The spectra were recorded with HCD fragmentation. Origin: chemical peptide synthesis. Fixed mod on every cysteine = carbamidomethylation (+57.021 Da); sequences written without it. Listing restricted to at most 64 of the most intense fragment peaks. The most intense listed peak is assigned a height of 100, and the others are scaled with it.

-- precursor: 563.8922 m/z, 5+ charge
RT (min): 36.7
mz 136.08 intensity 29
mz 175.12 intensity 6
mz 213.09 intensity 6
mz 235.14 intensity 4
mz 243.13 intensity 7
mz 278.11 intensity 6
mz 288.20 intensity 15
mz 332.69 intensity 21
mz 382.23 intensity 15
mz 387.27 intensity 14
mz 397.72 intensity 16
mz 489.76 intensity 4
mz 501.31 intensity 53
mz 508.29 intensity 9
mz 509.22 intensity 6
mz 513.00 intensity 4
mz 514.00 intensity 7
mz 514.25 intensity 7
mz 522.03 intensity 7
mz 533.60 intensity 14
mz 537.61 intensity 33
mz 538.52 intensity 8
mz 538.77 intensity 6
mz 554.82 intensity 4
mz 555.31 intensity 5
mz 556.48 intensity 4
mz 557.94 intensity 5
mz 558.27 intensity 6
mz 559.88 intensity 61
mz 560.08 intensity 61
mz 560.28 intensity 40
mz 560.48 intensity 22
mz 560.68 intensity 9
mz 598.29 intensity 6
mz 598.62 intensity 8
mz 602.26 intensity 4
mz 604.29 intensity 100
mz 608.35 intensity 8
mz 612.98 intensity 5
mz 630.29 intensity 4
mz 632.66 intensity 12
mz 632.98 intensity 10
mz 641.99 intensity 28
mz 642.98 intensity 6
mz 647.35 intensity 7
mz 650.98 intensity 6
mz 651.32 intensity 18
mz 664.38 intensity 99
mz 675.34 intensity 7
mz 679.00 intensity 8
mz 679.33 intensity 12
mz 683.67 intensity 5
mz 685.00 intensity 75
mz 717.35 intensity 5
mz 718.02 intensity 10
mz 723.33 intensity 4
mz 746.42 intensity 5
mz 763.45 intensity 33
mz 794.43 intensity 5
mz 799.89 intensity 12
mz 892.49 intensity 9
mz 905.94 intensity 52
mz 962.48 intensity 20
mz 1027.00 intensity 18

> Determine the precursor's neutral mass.
A neutral mass of 2814.425 Da follows from (m/z − 1.00728) × 5.

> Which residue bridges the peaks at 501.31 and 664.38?
The gap equals 163.07 and corresponds to tyrosine (Y), which has a residue mass of 163.06.

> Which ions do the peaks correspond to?
175.12 -> y1 +R; 288.20 -> y2 +I; 387.27 -> y3 +V; 501.31 -> y4 +N; 664.38 -> y5 +Y; 332.69 -> y5^2; 763.45 -> y6 +V; 382.23 -> y6^2; 892.49 -> y7 +E; 608.35 -> b5; 794.43 -> b6 +W; 397.72 -> b6^2; 489.76 -> b8^2 +PS; 799.89 -> b14^2; 533.60 -> b14^3; 905.94 -> b16^2 +PD; 604.29 -> b16^3; 962.48 -> b17^2 +L; 641.99 -> b17^3; 1027.00 -> b18^2 +E; 685.00 -> b18^3; 718.02 -> b19^3 +V; 647.35 -> y5-17; 746.42 -> y6-17; 560.48 -> parent-17^5; 213.09 -> internal PD; 243.13 -> internal LE; 278.11 -> internal YN; 717.35 -> internal PDLEVY; 136.08 -> Y immonium; 560.68 -> parent-17^5+i

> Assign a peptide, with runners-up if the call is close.
KQHTIWPSPHQGNSPDLEVYNVIR
Confidence: 99%

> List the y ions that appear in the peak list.
y1, y2, y3, y4, y5, y6 and y7.

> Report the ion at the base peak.
The peak at m/z 604.29 is the ion b16^3, which here means the first 16 residues (KQHTIWPSPHQGNSPD), charge 3+.

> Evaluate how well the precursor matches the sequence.
The calculated m/z comes out at 563.8913, for an error of +1.6 ppm.

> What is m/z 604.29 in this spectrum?
That peak, m/z 604.29, is b16^3: the first 16 residues (KQHTIWPSPHQGNSPD), charge 3+.